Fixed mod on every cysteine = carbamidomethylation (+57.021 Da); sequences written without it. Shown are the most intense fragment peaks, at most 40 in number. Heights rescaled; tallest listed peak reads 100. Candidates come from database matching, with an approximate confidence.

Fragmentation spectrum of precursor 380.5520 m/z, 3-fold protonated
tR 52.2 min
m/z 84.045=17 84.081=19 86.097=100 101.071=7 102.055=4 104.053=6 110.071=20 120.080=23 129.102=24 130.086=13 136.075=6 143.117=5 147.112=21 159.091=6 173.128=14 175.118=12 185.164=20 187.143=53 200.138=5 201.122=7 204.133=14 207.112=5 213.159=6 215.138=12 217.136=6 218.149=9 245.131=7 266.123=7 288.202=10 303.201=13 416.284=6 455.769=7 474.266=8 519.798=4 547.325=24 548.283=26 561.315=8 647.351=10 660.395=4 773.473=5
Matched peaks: y1 (147.112); y2 (218.149); y6 (660.395); y7 (773.473); y8^2 (455.769); y10^2 (519.798); y1-H2O (129.102); y1-NH3 (130.086); y2-H2O (200.138); y2-NH3 (201.122); int GAH (266.123); imm E-H2O (84.045); imm K-NH3 (84.081); imm L/I (86.097); imm E (102.055); imm H (110.071)
Proposed sequence: TGAHLELSLAK, 0.70; TGAHIELSLAK, 0.30
The sequence fits with Ile and with Leu.
Precursor neutral mass: 1138.634 Da

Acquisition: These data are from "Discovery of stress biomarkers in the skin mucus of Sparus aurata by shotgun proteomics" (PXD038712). Origin (species): Sparus aurata. Experimental condition: material: skin mucus; treatment: hypoxia. Digested with trypsin. Mass spectrometer: Q Exactive.